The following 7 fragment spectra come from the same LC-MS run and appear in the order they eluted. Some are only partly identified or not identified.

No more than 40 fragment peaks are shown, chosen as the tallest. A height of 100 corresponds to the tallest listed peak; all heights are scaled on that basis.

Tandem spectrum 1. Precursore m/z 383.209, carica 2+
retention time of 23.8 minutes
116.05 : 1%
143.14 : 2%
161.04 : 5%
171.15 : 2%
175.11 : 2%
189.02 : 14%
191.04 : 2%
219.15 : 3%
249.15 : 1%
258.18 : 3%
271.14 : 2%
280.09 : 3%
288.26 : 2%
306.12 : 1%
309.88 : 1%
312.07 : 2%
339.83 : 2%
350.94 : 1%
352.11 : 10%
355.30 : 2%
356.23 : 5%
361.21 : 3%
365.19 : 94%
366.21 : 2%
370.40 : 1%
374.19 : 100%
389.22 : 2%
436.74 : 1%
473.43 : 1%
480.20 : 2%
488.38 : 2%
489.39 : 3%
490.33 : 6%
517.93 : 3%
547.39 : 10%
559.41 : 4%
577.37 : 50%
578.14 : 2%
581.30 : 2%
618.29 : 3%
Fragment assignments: no ion series assigned
Peptide candidates: not identified
Neutral mass: 764.403 Da

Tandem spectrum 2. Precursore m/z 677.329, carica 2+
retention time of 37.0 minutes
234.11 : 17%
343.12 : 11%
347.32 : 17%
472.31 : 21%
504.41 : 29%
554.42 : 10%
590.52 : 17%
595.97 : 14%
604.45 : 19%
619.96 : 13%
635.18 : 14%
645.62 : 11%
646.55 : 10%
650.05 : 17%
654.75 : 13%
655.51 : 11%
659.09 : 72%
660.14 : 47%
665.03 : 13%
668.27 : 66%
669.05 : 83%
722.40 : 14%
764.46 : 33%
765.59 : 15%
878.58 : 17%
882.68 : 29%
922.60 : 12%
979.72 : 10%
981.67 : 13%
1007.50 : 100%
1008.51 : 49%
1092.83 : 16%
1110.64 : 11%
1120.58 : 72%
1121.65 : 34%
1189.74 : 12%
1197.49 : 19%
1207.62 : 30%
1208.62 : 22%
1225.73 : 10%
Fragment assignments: y2+ +SK 234.11 | y3+ +L 347.32 | y5+ +NE 590.52 | y7+ +YE 882.68 | y9+ +WE 1197.49 | b2+ +RW 343.12 | b3+ +E 472.31 | b4+ +Y 635.18 | b5+ +E 764.46 | b6+ +N 878.58 | b7+ +E 1007.50 | b7++ 504.41 | b8+ +L 1120.58 | b9+ +S 1207.62 | b9++ 604.45 | b9-H2O+ 1189.74 | p-H2O++ 668.27 | b5+ isotope 765.59 | b7+ isotope 1008.51 | b8+ isotope 1121.65 | b9+ isotope 1208.62
Peptide candidates:
1. RWEYENELSK, 90%
Modified residues: none
Neutral mass: 1352.643 Da
Residues whose order the peaks leave open: none

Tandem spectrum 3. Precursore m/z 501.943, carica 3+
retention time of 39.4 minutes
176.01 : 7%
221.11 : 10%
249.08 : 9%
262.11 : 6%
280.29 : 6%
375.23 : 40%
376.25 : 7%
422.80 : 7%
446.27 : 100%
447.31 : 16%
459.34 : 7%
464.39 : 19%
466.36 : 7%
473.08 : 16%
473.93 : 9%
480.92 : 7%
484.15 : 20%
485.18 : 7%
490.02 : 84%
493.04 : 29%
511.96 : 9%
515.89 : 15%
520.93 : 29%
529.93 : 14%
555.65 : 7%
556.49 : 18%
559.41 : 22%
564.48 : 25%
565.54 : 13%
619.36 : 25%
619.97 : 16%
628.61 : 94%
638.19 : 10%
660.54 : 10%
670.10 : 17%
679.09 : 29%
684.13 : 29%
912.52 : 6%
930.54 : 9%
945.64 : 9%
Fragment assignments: y2+ +SR 262.11 | y3+ +I 375.23 | y4+ +A 446.27 | y5+ +L 559.41 | y5++ 280.29 | y6+ +T 660.54 | y10++ 515.89 | y11++ +P 564.48 | y12++ +K 628.61 | y13++ +T 679.09 | b2+ +FT 249.08 | b8++ 422.80 | b9++ +T 473.08 | b10++ +L 529.93 | y12-H2O++ 619.36 | y13-H2O++ 670.10 | b9-H2O++ 464.39 | b10-H2O++ 520.93 | b11-H2O++ 556.49 | a2+ 221.11 | y3+ isotope 376.25 | y4+ isotope 447.31
Peptide candidates:
1. FTKPPTGDTLAISR, 99%
Modified residues: none
Neutral mass: 1502.807 Da
Residues whose order the peaks leave open: P5-D8, S13-R14

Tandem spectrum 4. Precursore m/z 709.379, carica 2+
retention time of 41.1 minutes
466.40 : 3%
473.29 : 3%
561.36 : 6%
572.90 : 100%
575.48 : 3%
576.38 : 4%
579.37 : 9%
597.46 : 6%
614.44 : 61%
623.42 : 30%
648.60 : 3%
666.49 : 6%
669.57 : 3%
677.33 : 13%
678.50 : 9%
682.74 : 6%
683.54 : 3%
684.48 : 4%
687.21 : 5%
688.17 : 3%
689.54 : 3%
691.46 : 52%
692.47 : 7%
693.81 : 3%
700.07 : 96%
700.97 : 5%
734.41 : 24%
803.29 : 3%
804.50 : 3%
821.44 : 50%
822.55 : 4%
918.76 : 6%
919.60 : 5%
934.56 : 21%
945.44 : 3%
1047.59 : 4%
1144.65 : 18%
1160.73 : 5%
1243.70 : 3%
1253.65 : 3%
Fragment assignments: y4+ 473.29 | y6+ +GM(ox) 677.33 | y7+ +G 734.41 | y8+ +S 821.44 | y9+ +I 934.56 | y10+ +I 1047.59 | y11+ +P 1144.65 | y11++ 572.90 | y12++ +T 623.42 | b6+ 597.46 | b7+ +S 684.48 | b10+ +GGM(ox) 945.44 | b13+ +NAL 1243.70 | y8-NH3+ 804.50 | y12-H2O++ 614.44 | b5-H2O+ 466.40 | b6-H2O+ 579.37 | b7-H2O+ 666.49 | p-H2O++ 700.07 | y8+ isotope 822.55
Peptide candidates:
1. ATTPIISGGM(ox)NALR, 99%
Modified residues: oxidation on M10
Neutral mass: 1416.743 Da
Residues whose order the peaks leave open: A1-T2, G9-M10, N11-L13

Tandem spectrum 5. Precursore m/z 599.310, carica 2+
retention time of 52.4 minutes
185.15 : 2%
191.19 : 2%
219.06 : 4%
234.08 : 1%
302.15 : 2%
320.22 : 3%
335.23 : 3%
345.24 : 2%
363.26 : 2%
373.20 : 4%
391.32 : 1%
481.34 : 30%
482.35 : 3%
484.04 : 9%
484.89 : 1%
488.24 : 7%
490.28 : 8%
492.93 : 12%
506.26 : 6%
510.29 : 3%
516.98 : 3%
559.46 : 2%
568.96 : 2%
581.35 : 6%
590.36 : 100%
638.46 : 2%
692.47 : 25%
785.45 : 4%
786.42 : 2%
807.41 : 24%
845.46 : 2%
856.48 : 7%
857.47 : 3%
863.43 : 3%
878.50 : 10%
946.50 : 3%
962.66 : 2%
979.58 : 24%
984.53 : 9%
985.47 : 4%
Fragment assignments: no ion series assigned
Peptide candidates: unidentified
Neutral mass: 1196.605 Da

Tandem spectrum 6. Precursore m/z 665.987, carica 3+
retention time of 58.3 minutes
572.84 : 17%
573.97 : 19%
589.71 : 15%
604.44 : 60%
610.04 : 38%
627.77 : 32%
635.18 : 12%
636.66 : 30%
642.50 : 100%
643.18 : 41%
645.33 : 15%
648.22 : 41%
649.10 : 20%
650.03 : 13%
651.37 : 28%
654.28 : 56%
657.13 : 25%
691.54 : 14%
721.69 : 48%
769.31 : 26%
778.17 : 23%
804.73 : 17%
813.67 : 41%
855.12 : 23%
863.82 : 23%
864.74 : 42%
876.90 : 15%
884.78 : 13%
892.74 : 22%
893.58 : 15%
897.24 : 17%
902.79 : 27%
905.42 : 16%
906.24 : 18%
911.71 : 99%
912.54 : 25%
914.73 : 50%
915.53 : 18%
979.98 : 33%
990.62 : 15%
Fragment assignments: no ion series assigned
Peptide candidates: unidentified
Neutral mass: 1994.939 Da

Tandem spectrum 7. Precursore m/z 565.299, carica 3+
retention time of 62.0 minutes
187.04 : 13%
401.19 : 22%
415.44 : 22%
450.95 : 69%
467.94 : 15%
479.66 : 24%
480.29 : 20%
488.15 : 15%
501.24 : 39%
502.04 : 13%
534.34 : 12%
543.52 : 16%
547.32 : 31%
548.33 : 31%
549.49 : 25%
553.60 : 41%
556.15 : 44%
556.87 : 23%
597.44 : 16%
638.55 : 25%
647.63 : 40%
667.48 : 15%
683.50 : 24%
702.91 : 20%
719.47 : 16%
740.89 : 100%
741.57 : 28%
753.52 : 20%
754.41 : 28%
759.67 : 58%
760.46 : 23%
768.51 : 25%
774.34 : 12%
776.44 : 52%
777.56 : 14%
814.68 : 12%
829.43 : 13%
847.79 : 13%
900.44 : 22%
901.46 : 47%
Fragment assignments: no ion series assigned
Peptide candidates: no peptide assigned
Neutral mass: 1692.875 Da

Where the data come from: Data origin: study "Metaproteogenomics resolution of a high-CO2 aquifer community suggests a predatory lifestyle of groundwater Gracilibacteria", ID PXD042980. Metaproteogenomics of a high-CO2 cold-water geyser groundwater community enriched in Gracilibacteria, sampled over a 12-day time series. Groundwater was sequentially filtered onto 0.2-µm and 0.1-µm filters; metaproteomes were measured for a time series of 0.2-µm filters, pooled size fractions and a bulk 0.1-µm filter to infer Gracilibacteria lifestyle from expressed proteins. Filter protein extraction (SDS, sonication, TCA precipitation), SDS-PAGE with ten gel slices per lane, in-gel trypsin digestion; C18 nanoLC (82 min gradient) on LTQ Orbitrap Elite, CID top 20 DDA. Sample details: organism: groundwater microbial community; material: filtered groundwater biomass; setting: high-CO2 cold-water geyser groundwater; extract: SDS protein extract, in-gel tryptic digest. The peptides come from proteins digested with trypsin. Instrument: LTQ Orbitrap Elite; fragmentation: CID. Expect fragment mass errors of up to 0.5 m/z.